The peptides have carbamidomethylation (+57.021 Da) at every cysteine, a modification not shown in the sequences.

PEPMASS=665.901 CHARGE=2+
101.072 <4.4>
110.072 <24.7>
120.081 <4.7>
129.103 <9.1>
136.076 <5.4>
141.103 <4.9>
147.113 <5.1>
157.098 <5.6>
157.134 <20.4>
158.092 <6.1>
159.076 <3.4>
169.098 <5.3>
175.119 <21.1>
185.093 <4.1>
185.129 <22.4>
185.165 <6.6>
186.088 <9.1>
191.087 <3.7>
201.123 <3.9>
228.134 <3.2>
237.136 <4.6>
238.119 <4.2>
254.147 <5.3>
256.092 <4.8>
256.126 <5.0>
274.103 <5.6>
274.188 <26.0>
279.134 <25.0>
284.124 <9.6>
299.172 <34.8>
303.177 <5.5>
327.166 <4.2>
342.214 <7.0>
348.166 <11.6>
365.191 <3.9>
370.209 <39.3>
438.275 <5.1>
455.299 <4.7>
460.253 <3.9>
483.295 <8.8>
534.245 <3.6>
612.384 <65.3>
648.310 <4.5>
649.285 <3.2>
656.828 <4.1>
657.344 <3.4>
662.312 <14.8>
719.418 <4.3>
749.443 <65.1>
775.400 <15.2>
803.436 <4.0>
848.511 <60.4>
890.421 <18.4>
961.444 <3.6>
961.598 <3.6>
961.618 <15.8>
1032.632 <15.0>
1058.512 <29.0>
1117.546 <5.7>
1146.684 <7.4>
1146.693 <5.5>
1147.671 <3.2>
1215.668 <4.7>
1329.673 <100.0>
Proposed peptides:
* ALNAIVHPLVGAR (0.99)
Chemical formula: C60H103N19O15
Source protein: Dephospho-CoA kinase (coaE, A0ABY3Z911)
Residues: 82-94
Protein's organism: Streptomyces rimosus
Neutral mass: 1329.787 Da
Annotation: 110.072 H immonium; 129.103 int. VG-28; 157.098 int. VG; 157.134 a2; 158.092 y1-17; 175.119 y1; 185.129 b2; 186.088 int. NA; 228.134 int. LN; 237.136 int. VH; 299.172 b3; 303.177 y3; 342.214 a4; 370.209 b4; 438.275 int. PLVGA; 455.299 a5; 483.295 b5; 612.384 y6; 719.418 b7; 749.443 y7; 848.511 y8; 961.598 y9; 1032.632 y10; 1146.684 y11

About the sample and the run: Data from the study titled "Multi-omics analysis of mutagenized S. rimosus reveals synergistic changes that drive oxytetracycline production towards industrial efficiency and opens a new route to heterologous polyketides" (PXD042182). Taxon: Streptomyces rimosus subsp. rimosus. Experimental condition: material: cells. Peptides were generated by digestion with trypsin. The instrument in this experiment was Q Exactive HF. Processing: isotope clusters collapsed and converted to charge 1; other peaks left as measured.